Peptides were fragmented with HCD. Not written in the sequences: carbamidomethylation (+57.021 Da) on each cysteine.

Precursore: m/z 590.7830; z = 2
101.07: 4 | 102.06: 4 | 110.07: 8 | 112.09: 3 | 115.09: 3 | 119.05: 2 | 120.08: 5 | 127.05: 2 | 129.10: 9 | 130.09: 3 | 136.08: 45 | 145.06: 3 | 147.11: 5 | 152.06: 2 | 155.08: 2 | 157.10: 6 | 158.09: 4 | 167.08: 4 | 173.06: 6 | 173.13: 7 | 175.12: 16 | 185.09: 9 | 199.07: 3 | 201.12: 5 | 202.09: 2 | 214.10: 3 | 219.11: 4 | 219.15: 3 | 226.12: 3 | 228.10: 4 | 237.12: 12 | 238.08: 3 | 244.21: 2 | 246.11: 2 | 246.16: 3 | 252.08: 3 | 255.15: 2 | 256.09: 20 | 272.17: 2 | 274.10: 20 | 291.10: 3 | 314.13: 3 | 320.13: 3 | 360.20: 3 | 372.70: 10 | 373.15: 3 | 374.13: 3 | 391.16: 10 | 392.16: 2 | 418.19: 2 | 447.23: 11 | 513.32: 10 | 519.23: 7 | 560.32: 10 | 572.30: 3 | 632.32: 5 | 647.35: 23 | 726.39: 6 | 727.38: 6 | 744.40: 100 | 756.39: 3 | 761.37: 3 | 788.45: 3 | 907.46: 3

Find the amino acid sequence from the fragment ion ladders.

The precursor ion at m/z 590.7830 carries charge 2+, so its neutral mass is 1179.551 Da.

Stepping through the y ions from the C-terminus, beginning from water plus a proton (19.018):
y1 175.12: +156.10 = R
y2 246.16: +71.04 = A
y3 360.20: +114.04 = N
y4 447.23: +87.03 = S
y5 560.32: +113.09 = L/I
y6 647.35: +87.03 = S
y7 744.40: +97.05 = P
y8 907.46: +163.06 = Y
Remainder from the last y ion to MH+: 273.10 = a gap that may be C(+57.02) + L/I, or S + W (this step gives no order)

b ladder from the N-terminus, baseline proton = 1.007:
b2 173.06: +172.05 = a gap that may be D + G (this step gives no order)
b3 274.10: +101.04 = T

What the steps support is [172.05]TYPSLSNAR; they leave the rest open. Mass does not tell L from I, so L stands for either.

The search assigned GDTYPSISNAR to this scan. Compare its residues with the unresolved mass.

172.05 = GD (calculated 172.048)
Calculated mass 1179.552 Da; observed 1179.551 Da.

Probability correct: 0.99
Fragment assignments: 175.12 [y1+ +R], 246.16 [y2+ +A], 360.20 [y3+ +N], 447.23 [y4+ +S], 560.32 [y5+ +I], 647.35 [y6+ +S], 744.40 [y7+ +P], 372.70 [y7++], 907.46 [y8+ +Y], 173.06 [b2+ +GD], 274.10 [b3+ +T], 158.09 [y1-NH3+], 726.39 [y7-H2O+], 727.38 [y7-NH3+], 256.09 [b3-H2O+], 145.06 [a2+], 246.11 [a3+], 157.10 [int. PS-CO], 167.08 [int. PS-H2O], 173.13 [int. SI-CO], 185.09 [int. PS], 201.12 [int. SI], 112.09 [immonium R-NH3], 136.08 [immonium Y]